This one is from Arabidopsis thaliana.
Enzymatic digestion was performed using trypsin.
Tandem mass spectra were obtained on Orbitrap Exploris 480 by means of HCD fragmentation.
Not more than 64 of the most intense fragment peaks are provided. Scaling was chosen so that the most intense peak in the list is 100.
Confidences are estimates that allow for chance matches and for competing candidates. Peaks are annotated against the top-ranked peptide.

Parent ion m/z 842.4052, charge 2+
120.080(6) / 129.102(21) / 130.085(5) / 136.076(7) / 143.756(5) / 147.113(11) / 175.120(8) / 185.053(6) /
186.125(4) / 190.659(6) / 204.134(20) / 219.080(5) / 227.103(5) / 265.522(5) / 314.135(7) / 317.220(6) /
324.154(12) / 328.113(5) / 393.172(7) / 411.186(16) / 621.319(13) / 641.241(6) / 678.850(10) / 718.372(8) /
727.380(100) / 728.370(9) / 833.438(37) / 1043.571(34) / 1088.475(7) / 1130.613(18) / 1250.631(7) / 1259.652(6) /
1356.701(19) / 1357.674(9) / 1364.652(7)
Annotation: y1 at 147.113, y2 at 204.134, y3 at 317.220, y9 at 833.438, y11 at 1043.571, y12 at 1130.613, y13 at 1259.652, y14 at 1356.701, y14^2 at 678.850, y15^2 at 727.380, b3 at 328.113, b6 at 641.241, y1-18 at 129.102, y1-17 at 130.085, y2-18 at 186.125, y8-18 at 718.372, y13-18^2 at 621.319, internal PE at 227.103, internal PES at 314.135, internal PPE at 324.154, internal PPES at 411.186
Call: DDPPESPLPSSSSALGK (99%)
Modified residues: none
Precursor mass error: -2.4 ppm
Intensity explained: 80%
Protein's organism: Arabidopsis thaliana
Residues whose order the peaks leave open: P7-L8, P9-A14